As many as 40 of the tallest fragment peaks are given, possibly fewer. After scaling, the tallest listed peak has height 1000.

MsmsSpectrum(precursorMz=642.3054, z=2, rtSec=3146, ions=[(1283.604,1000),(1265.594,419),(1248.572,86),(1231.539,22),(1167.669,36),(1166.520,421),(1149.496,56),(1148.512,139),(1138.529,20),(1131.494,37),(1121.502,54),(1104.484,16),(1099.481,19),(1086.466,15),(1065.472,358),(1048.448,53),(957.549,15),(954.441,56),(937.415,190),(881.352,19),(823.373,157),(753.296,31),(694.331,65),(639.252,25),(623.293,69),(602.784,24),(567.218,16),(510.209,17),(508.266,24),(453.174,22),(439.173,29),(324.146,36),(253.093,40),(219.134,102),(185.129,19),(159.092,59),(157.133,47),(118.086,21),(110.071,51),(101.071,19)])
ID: ALWHDAENQTV
Estimated confidence: 99%
Not ruled out: none found
Mods: none | Formula: C56H82N16O19 | Calculated mass: 1282.5942 Da | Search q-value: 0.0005 | Organism: Homo sapiens | Observed mass: 1282.596 Da | Order taken from the database: A1-L2, W3-H4
Fragment assignments: immonium Q = 101.071, immonium H = 110.071, y1 = 118.086, a2 = 157.133, immonium W = 159.092, b2 = 185.129, y2 = 219.134, int. HD = 253.093, int. WH = 324.146, int. WHD = 439.173, int. HDAE = 453.174, b4 = 508.266, int. WHDA = 510.209, b5 = 623.293, b6 = 694.331, b7 = 823.373, b8 = 937.415, b9-NH3 = 1048.448, b9 = 1065.472, y9 = 1099.481, a10 = 1138.529, b10-H2O = 1148.512, b10-NH3 = 1149.496, b10 = 1166.520, precursor = 1283.604

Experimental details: Sample origin: Homo sapiens. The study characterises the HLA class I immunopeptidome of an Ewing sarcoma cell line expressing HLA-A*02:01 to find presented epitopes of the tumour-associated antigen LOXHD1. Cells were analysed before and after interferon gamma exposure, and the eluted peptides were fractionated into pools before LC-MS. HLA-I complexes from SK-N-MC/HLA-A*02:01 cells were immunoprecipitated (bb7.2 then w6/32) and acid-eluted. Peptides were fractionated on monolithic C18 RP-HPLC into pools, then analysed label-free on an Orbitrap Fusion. Recorded for this sample: run type: fraction series; strain: SK-N-MC expressing HLA-A*02:01; material: cells; health: Ewing sarcoma; treatment: untreated; extract: HLA class I peptides (bb7.2 immunoprecipitation); fraction: 8. Protease treatment was omitted before the peptides were measured. What were the spectra measured on? Orbitrap Fusion.